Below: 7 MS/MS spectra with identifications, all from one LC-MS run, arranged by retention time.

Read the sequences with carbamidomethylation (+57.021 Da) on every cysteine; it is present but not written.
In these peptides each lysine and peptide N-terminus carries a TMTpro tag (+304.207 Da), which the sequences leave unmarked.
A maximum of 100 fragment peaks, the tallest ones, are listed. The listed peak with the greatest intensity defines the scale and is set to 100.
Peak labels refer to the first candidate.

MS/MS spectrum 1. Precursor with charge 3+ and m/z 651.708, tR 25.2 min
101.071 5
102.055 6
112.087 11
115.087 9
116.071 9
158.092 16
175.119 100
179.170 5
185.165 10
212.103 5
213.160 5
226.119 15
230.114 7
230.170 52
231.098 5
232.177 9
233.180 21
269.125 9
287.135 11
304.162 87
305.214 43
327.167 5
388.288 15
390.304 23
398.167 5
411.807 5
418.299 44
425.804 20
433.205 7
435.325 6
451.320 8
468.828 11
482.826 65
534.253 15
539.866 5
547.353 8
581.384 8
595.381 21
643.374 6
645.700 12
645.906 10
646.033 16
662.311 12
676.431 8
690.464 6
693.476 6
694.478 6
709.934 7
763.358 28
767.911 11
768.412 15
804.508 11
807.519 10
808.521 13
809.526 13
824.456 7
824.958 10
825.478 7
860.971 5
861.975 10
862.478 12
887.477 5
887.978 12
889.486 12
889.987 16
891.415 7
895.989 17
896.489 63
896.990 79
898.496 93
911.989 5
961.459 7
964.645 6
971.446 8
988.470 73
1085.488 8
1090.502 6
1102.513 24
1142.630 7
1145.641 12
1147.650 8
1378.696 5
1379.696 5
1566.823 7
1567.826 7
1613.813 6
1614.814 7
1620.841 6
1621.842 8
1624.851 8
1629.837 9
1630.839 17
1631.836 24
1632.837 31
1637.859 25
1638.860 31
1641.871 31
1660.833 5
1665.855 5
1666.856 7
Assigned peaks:
  175.12 y1
  304.16 y2
  988.47 y8
  482.83 b3 2+
  418.30 b1
  305.21 whole tag
  763.36 y6
  1102.51 y9
  390.30 a1
  595.38 b5 2+
  425.80 b2 2+
  646.03 prec-NH3 3+ M+1
  158.09 y1-NH3
  534.25 y4
  768.41 y10 2+ M+1
  662.31 y5
  645.70 prec-NH3 3+
  112.09 imm R-NH3
  767.91 y10 2+
  287.14 y2-NH3
  645.91 b6 2+
  971.45 y8-NH3
  1085.49 y9-NH3
  433.21 y3
  709.93 b7 2+
  891.42 y7
  964.65 b3
  102.06 imm E
  327.17 int(PQT)
  101.07 imm Q
Assignment: LKNPQTQTEER as its M+1 isotope (confident, 99%)
PTMs: only the fixed ones | Calculated monoisotopic mass: 1951.0984 Da | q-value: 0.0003 | Source protein: E3 ubiquitin-protein ligase RNF213 (RNF213, Q63HN8)

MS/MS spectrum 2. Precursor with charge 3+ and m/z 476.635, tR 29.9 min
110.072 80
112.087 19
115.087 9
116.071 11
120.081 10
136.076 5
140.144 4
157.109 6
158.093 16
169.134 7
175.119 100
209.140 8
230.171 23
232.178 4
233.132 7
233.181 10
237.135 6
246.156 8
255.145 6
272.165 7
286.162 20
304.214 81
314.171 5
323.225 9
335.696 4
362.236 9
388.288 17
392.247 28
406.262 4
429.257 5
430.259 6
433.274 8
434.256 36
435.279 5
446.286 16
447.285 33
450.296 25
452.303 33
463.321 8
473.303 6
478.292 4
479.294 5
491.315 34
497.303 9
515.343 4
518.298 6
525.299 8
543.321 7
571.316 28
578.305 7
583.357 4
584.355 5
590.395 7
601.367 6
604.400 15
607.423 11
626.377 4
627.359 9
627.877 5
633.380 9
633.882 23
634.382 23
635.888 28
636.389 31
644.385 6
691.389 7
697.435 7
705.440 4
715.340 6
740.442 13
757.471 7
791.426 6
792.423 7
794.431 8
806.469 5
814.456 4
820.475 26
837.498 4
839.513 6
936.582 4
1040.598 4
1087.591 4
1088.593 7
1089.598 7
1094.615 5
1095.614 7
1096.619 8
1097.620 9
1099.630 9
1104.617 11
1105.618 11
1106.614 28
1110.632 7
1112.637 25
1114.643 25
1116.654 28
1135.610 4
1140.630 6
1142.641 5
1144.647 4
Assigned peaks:
  175.12 y1
  304.21 y2 2+
  491.32 b2
  392.25 b1
  820.48 b5
  112.09 imm R-NH3
  158.09 y1-NH3
  604.40 b3
  607.42 y2
  463.32 a2
  590.40 y2-NH3
  473.30 b2-H2O
  157.11 y1-H2O
  806.47 y4-NH3
  705.44 b4
  936.58 y5
Assignment: SVLTDKR as its M+1 isotope (confident, 98%)
PTMs: only the fixed ones | Calculated monoisotopic mass: 1425.8801 Da | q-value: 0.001 | Source protein: Histone-lysine N-methyltransferase 2B (KMT2B, Q9UMN6)

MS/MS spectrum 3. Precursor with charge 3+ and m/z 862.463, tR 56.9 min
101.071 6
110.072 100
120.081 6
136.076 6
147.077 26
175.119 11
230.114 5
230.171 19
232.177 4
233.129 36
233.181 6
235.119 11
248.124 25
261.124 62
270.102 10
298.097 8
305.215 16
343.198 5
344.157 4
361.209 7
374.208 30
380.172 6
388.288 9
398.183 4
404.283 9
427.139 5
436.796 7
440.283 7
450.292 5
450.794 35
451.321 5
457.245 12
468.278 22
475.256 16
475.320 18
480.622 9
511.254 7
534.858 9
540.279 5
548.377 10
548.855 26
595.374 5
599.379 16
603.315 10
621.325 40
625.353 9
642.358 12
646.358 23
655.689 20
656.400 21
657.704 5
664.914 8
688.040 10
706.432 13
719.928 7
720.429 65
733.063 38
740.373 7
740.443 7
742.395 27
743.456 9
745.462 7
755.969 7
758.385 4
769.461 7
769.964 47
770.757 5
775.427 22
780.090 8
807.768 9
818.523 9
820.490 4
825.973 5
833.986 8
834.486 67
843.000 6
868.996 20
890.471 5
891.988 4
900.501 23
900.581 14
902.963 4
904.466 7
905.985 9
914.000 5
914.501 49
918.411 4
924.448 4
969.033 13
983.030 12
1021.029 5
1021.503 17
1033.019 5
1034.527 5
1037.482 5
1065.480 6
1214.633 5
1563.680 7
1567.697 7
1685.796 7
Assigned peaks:
  110.07 imm H
  834.49 b9 2+
  720.43 b7 2+
  261.12 int(PY)
  914.50 b10 2+
  769.96 b8 2+
  621.33 y5
  233.13 int(PY-CO)
  450.79 b2 2+
  374.21 int(PYL)
  147.08 y1
  548.86 b4 2+
  248.12 y2
  468.28 b1
  656.40 b6 2+
  599.38 b5 2+
  475.26 int(PYLT)
  305.22 whole tag
  900.58 b2
  983.03 b11 2+
  235.12 int(HP)
  270.10 int(CH-CO)
  603.32 y5-H2O
  905.99 b10-NH3 2+
  298.10 int(CH)
  361.21 y3
  1685.80 y14
  740.37 y6-H2O
  440.28 a1
  101.07 imm Q
  136.08 imm Y
  825.97 b9-NH3 2+
  427.14 int(ECH)
  343.20 y3-H2O
  230.11 y2-H2O
  540.28 int(PVTNQ)
  918.41 y7
  758.39 y6
  344.16 int(TNQ)
  398.18 int(HPY)
Assignment: YKPVTNQVECHPYLTQ (confident, 99%)
PTMs: only the fixed ones | Calculated monoisotopic mass: 2584.3605 Da | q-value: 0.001

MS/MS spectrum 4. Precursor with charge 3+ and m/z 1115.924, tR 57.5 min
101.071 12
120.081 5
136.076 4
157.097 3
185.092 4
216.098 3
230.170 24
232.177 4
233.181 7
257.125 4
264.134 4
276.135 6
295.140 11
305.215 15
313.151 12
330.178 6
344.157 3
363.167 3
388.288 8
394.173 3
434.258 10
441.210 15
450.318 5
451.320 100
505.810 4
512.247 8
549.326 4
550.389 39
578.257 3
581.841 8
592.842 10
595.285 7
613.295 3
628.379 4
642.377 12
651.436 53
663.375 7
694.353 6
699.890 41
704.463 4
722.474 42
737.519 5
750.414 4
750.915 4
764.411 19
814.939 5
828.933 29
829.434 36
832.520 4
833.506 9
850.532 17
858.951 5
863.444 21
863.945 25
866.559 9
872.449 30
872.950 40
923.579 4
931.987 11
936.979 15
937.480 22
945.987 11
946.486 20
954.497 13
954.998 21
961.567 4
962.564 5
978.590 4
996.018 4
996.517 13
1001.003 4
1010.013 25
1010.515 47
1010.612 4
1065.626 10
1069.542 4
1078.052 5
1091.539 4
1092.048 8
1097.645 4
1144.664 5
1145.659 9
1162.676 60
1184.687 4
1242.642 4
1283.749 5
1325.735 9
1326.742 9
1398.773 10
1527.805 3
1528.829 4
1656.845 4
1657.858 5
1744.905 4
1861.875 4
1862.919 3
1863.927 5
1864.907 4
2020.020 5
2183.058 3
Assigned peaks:
  451.32 y1
  1162.68 y8
  651.44 y3
  1010.52 b13 2+ M+1
  722.47 y4
  699.89 b8 2+
  872.95 b11 2+ M+1
  550.39 y2
  829.43 b10 2+ M+1
  872.45 b11 2+
  828.93 b10 2+
  863.95 b11-H2O 2+ M+1
  1010.01 b13 2+
  937.48 b12-H2O 2+ M+1
  863.44 b11-H2O 2+
  946.49 b12 2+ M+1
  764.41 b9 2+
  850.53 y5
  305.22 whole tag
  441.21 int(PSQQ)
  936.98 b12-H2O 2+
  101.07 imm Q
  313.15 int(PSQ)
  642.38 b7 2+
  945.99 b12 2+
  295.14 int(PSQ-H2O)
  1398.77 b8
  592.84 b6 2+
  434.26 b1
  1065.63 y7
  1326.74 y9 M+1
  833.51 y5-NH3
  866.56 b2
  1145.66 y8-NH3
  1325.74 y9
  512.25 int(PSQQA)
  581.84 y8 2+
  1092.05 b14 2+ M+1
  663.38 y9 2+
  276.14 int(FQ)
  120.08 imm F
  1144.66 y8-H2O
  1657.86 b10 M+1
  962.56 y6-NH3 M+1
  1283.75 b7
  961.57 y6-NH3
  1097.65 b5
  1010.61 b4
  1091.54 b14 2+
  549.33 b5 2+
  136.08 imm Y
  704.46 y4-H2O
  832.52 y5-H2O
  1184.69 b6
  1656.85 b10
  1001.00 b13-H2O 2+
  978.59 y6
  257.13 int(QQ)
  505.81 b4 2+
  185.09 int(PS)
  923.58 b3
  613.30 int(PSQQAT)
  157.10 int(PS-CO)
  216.10 int(SQ)
  363.17 int(SFQ)
  344.16 int(SQQ)
  1527.81 b9
Assignment: EKGSSSVDEESFQYPSQQATVK as its M+2 isotope (confident, 98%)
PTMs: only the fixed ones | Calculated monoisotopic mass: 3342.7401 Da | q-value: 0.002 | Source protein: HMG domain-containing protein 4 (HMGXB4, Q9UGU5)

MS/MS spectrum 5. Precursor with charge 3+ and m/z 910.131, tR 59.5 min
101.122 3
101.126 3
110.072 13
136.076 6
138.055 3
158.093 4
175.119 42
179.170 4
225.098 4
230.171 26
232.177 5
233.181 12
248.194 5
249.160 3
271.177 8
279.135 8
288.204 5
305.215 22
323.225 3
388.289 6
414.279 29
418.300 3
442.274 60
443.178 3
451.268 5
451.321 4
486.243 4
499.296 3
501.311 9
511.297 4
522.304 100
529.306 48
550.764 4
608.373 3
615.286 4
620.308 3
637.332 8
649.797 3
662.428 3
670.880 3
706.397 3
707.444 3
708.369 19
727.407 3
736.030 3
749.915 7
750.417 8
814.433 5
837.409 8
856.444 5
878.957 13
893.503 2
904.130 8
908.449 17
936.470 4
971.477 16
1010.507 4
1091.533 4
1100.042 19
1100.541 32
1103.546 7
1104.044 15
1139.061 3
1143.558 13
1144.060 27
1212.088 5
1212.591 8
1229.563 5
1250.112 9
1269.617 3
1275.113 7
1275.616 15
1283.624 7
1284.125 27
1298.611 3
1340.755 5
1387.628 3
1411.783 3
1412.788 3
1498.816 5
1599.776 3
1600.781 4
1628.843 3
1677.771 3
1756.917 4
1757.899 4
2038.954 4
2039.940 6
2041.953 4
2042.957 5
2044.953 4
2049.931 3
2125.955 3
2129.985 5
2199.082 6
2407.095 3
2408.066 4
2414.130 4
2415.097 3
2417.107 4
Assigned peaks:
  522.30 y4
  442.27 b1
  529.31 b2
  175.12 y1
  1100.54 y17 2+ M+1
  414.28 a1
  1144.06 y18 2+ M+1
  305.22 whole tag
  1100.04 y17 2+
  708.37 y6
  908.45 y8
  971.48 b6
  1104.04 b15 2+ M+1
  1143.56 y18 2+
  878.96 y13 2+
  110.07 imm H
  501.31 a2
  837.41 y7
  637.33 y5
  1212.59 b17-NH3 2+ M+1
  271.18 y2-NH3
  750.42 y11 2+ M+1
  1103.55 b15 2+
  749.92 y11 2+
  2199.08 y17
  136.08 imm Y
  451.27 y3
  288.20 y2
  1498.82 y11
  856.44 b5
  814.43 y12 2+
  1340.76 y9
  1212.09 b17-NH3 2+
  1229.56 b8
  486.24 b6 2+
  511.30 b2-H2O
  936.47 y14 2+
  1756.92 y13
  1010.51 b13 2+
  1091.53 y17-NH3 2+
  550.76 b7 2+
  158.09 y1-NH3
  615.29 b8 2+
  443.18 int(PTED)
  727.41 b4
  1412.79 y10 M+1
  670.88 y9 2+
  1139.06 b16 2+
  706.40 y10 2+
  620.31 y5-NH3
  1387.63 b10
  649.80 b9-H2O 2+
  1411.78 y10
Assignment: HSPTEDEESAKAEADAYIR as its M+1 isotope (confident, 99%)
PTMs: only the fixed ones | Calculated monoisotopic mass: 2726.3644 Da | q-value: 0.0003 | Source protein: Microtubule-associated protein 1B (MAP1B, P46821)

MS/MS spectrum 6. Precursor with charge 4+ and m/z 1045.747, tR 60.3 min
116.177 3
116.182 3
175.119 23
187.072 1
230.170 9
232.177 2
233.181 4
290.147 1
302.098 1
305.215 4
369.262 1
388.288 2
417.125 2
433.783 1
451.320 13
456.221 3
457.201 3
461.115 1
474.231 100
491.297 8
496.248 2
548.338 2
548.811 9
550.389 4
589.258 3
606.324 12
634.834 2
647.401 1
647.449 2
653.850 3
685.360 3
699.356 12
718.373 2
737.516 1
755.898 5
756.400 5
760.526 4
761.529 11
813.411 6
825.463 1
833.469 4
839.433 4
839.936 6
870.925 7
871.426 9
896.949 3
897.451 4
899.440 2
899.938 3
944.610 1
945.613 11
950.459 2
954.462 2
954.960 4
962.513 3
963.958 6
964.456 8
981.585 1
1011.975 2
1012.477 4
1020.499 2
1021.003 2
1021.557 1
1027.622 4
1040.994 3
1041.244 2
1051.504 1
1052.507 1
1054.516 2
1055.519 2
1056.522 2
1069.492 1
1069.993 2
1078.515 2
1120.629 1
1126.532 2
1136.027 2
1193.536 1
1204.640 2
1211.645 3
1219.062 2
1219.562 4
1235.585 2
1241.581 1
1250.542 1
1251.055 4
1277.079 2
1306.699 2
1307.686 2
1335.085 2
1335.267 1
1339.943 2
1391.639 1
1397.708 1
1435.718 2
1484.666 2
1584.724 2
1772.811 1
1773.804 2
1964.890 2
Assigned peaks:
  474.23 y4
  175.12 y1
  606.32 b5 2+
  699.36 b7 2+
  871.43 b10 2+ M+1
  548.81 b4 2+
  964.46 b12 2+ M+1
  491.30 b3 2+
  870.93 b10 2+
  839.94 y12 2+ M+1
  813.41 b9 2+
  963.96 b12 2+
  756.40 b8 2+ M+1
  755.90 b8 2+
  954.96 b12-H2O 2+
  897.45 y13 2+ M+1
  305.22 whole tag
  839.43 y12 2+
  1012.48 y15 2+ M+1
  1219.56 y19 2+ M+1
  589.26 y5
  653.85 y9 2+
  457.20 y4-NH3
  896.95 y13 2+
  1211.65 b5
  456.22 y4-H2O
  899.94 b11 2+ M+1
  1021.00 b13 2+ M+1
  1219.06 y19 2+
  548.34 int(KD)
  1011.98 y15 2+
  1069.99 y16 2+ M+1
  634.83 b6 2+
  1306.70 y9
  954.46 y14 2+
  1020.50 b13 2+
  417.13 int(DDGE)
  899.44 b11 2+
  718.37 y10 2+
  1250.54 b17 2+
  369.26 b1 2+
  187.07 int(GE)
  737.52 b1
  1120.63 y7
  1069.49 y16 2+
  461.12 int(DDDD)
  981.59 b3
  433.78 b2 2+
  1397.71 b7
  290.15 y2
  647.40 int(VKD)
  1021.56 y6
  302.10 int(DGE)
Assignment: KEDDDGEIDDGEIDDDDLEEGEVKDPSDR as its M+3 isotope (confident, 99%)
PTMs: only the fixed ones | Calculated monoisotopic mass: 4175.9448 Da | Source protein: Zinc finger CCCH domain-containing protein 18 (ZC3H18, Q86VM9)

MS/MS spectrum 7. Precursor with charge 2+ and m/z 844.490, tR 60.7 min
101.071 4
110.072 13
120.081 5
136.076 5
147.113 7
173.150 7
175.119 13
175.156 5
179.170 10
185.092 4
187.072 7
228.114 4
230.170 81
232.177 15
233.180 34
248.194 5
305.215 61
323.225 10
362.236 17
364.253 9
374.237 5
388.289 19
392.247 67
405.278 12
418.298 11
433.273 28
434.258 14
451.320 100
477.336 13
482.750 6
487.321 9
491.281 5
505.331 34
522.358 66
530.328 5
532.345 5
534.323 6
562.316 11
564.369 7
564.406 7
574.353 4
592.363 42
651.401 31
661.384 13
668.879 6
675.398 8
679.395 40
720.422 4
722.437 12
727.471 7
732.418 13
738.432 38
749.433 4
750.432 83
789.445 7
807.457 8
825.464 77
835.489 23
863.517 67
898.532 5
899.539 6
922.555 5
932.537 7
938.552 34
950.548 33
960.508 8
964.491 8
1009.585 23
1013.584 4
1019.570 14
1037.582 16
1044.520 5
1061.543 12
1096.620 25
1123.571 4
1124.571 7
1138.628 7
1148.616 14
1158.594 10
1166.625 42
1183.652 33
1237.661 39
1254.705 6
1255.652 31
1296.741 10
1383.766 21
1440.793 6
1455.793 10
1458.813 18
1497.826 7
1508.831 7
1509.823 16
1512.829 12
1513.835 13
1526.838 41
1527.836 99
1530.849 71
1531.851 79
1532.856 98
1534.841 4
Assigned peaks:
  451.32 y1
  750.43 b5
  825.46 y5
  863.52 b6
  392.25 b1
  522.36 y2
  305.22 whole tag
  1166.63 b9
  592.36 b3
  679.40 b4
  1237.66 b10
  738.43 y4
  505.33 b2
  938.55 y6
  950.55 b7
  1183.65 y9
  651.40 y3
  1096.62 y8
  835.49 prec-H2O 2+
  1009.59 y7
  1037.58 b8
  1019.57 b8-H2O
  1148.62 b9-H2O
  732.42 b5-H2O
  661.38 b4-H2O
  477.34 a2
  722.44 a5
  1296.74 y10
  364.25 a1
  487.32 b2-H2O
  807.46 y5-H2O
  932.54 b7-H2O
  1138.63 a9
  564.37 a3
  922.56 a7
  720.42 y4-H2O
  574.35 b3-H2O
Assignment: SLSSALSSEAK (confident, 99%)
PTMs: only the fixed ones | Calculated monoisotopic mass: 1686.9649 Da | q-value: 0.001 | Source protein: THO complex subunit 6 (THOC6, Q86W42)

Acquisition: The sample: organism: Homo sapiens; influenza A virus; strain: A549; material: cells; fraction: F13. The proteins were cleaved with trypsin. Tandem mass spectra were obtained by HCD.